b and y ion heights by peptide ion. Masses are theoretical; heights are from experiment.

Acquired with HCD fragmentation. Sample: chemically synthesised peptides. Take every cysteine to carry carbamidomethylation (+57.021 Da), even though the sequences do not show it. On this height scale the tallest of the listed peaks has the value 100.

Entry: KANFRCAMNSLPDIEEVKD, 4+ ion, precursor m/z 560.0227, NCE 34
134.045[85] y1 / 200.139[23] b2 / 262.140[35] y2 / 361.208[14] y3 / 366.692[2] y6++ / 389.195[3] b6++ / 394.183[9] b10+++ / 424.713[10] b7++
472.732[50] y8++ / 490.234[33] b8++ / 529.274[7] y9++ / 540.266[2] b14+++ / 547.255[47] b9++ / 590.771[100] b10++ / 619.293[21] y5 / 647.313[26] b11++
732.377[16] y6 / 753.353[13] b13++ / 847.404[10] y7 / 848.420[6] b7 / 874.416[83] b15++ / 944.457[34] y8 / 979.460[4] b8

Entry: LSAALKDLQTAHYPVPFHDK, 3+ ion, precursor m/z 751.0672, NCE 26
147.113[5] y1 / 201.123[13] b2 / 262.140[15] y2 / 272.160[4] b3 / 343.198[13] b4 / 399.199[4] y3 / 456.282[5] b5 / 570.285[18] y9++
625.349[68] b12++ / 643.320[36] y5 / 706.880[82] b13++ / 742.388[28] y6 / 776.899[13] y13++ / 804.941[16] b15++ / 834.412[21] y14++ / 839.441[100] y7
898.460[23] y15++ / 927.001[5] b17++ / 955.002[18] y16++ / 990.521[14] y17++ / 995.531[6] b18++ / 1002.504[24] y8 / 1026.039[6] y18++ / 1112.631[20] b11
1139.563[12] y9

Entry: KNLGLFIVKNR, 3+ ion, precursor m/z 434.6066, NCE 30
175.119[10] y1 / 209.132[4] y3++ / 243.145[4] b2 / 258.666[17] y4++ / 289.162[19] y2 / 315.208[15] y5++ / 337.205[1] b6++ / 356.229[3] b3
388.742[18] y6++ / 413.251[6] b4 / 417.257[67] y3 / 445.285[6] y7++ / 473.795[30] y8++ / 516.325[100] y4 / 526.335[27] b5 / 530.337[37] y9++
587.359[56] y10++ / 629.409[38] y5 / 673.403[40] b6 / 776.478[24] y6 / 786.487[15] b7 / 885.556[2] b8 / 889.562[4] y7 / 946.583[19] y8

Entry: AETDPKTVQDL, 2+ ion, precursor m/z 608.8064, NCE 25
132.102[20] y1 / 201.087[92] b2 / 247.129[82] y2 / 302.135[17] b3 / 375.187[17] y3 / 400.729[11] y7++ / 417.162[24] b4 / 421.716[1] b8++
474.256[2] y4 / 485.746[9] b9++ / 508.767[9] y9++ / 514.214[2] b5 / 543.259[29] b10++ / 573.288[2] y10++ / 575.304[2] y5 / 703.398[3] y6
743.357[7] b7 / 800.451[100] y7 / 842.425[39] b8 / 915.478[20] y8 / 970.484[72] b9 / 1016.526[59] y9 / 1085.511[34] b10

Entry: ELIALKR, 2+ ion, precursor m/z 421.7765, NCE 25
175.119[13] y1 / 243.134[43] b2 / 244.171[10] y4++ / 300.713[53] y5++ / 303.214[18] y2 / 356.218[6] b3 / 357.255[17] y6++ / 416.298[34] y3
427.255[4] b4 / 487.335[100] y4 / 540.339[1] b5 / 600.419[75] y5 / 668.434[1] b6 / 713.503[2] y6

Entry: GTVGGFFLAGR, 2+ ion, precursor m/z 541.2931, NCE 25
159.076[18] b2 / 175.119[2] y1 / 232.140[13] y2 / 258.145[4] b3 / 282.169[1] y5++ / 303.178[20] y3 / 315.166[12] b4 / 355.703[1] y6++
372.188[3] b5 / 384.214[1] y7++ / 412.724[1] y8++ / 416.262[22] y4 / 462.259[44] y9++ / 512.782[2] y10++ / 519.256[2] b6 / 563.330[42] y5
666.325[1] b7 / 710.398[16] y6 / 767.420[35] y7 / 779.409[1] b8 / 824.441[100] y8 / 850.446[1] b9 / 907.467[1] b10 / 923.510[15] y9

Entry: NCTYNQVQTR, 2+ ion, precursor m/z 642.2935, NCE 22
175.119[10] y1 / 275.081[100] b2 / 276.167[27] y2 / 373.201[1] y6++ / 376.129[20] b3 / 404.225[43] y3 / 454.733[2] y7++ / 503.294[32] y4
505.257[4] y8++ / 539.192[8] b4 / 585.272[28] y9++ / 631.352[22] y5 / 653.235[7] b5 / 745.395[53] y6 / 781.293[8] b6 / 880.362[10] b7
908.458[47] y7 / 1008.420[4] b8 / 1009.506[79] y8 / 1109.468[2] b9

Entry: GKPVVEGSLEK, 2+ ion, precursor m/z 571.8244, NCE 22
147.113[2] y1 / 186.124[56] b2 / 276.155[1] y2 / 283.176[1] b3 / 382.245[2] b4 / 389.239[1] y3 / 476.271[1] y4 / 479.266[100] y9++
481.313[2] b5 / 498.772[1] b10++ / 533.293[3] y5 / 543.314[1] y10++ / 610.356[1] b6 / 662.336[3] y6 / 667.377[1] b7 / 761.404[5] y7
860.472[2] y8 / 867.493[1] b9 / 957.525[49] y9 / 996.536[1] b10

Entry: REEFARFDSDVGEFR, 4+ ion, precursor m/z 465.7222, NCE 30
161.597[1] y2++ / 175.119[4] y1 / 226.119[1] y3++ / 254.629[1] y4++ / 281.635[1] b4++ / 286.151[1] b2 / 304.164[1] y5++ / 322.187[18] y2
395.204[1] b6++ / 415.194[2] b3 / 451.230[6] y3 / 468.738[1] b7++ / 508.251[41] y4 / 526.251[10] b8++ / 562.262[1] b4 / 569.767[7] b9++
607.320[4] y5 / 627.281[100] b10++ / 633.299[1] b5 / 705.326[2] b12++ / 722.347[1] y6 / 769.847[1] b13++